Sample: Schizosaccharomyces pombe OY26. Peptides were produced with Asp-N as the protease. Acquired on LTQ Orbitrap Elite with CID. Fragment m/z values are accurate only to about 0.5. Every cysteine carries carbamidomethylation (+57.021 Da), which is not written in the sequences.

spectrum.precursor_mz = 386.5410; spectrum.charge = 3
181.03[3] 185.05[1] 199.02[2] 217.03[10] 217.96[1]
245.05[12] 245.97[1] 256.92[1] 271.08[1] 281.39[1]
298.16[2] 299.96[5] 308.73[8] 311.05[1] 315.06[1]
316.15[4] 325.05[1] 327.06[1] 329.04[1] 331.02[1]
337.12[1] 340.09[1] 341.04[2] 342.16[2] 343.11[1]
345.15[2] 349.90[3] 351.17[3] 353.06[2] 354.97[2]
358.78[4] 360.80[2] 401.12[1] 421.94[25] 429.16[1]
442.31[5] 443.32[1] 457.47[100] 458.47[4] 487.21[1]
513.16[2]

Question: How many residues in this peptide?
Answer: A total of 10 residues.

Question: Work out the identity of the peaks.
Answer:
345.15 → y3 +GRI
442.31 → y4 +P
299.96 → y5^2+ +R
421.94 → y7^2+ +LM
457.47 → y8^2+ +A
245.05 → b2 +DE
316.15 → b3 +A
358.78 → b6^2+ +LMR
217.03 → a2
443.32 → y4 iso1

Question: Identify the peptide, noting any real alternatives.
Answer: DEALMRPGRI
Estimated confidence: 99%

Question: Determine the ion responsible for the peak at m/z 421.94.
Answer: For m/z 421.94, the assignment is y7^2+: the last 7 residues (LMRPGRI), charge 2+.

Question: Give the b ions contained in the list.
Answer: b2, b3 and b6.

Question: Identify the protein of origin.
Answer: 26S proteasome regulatory subunit 7 homolog (rpt1, O42931), residues 332 to 341.

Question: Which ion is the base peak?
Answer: m/z 457.47 is y8^2+: the last 8 residues (ALMRPGRI), charge 2+.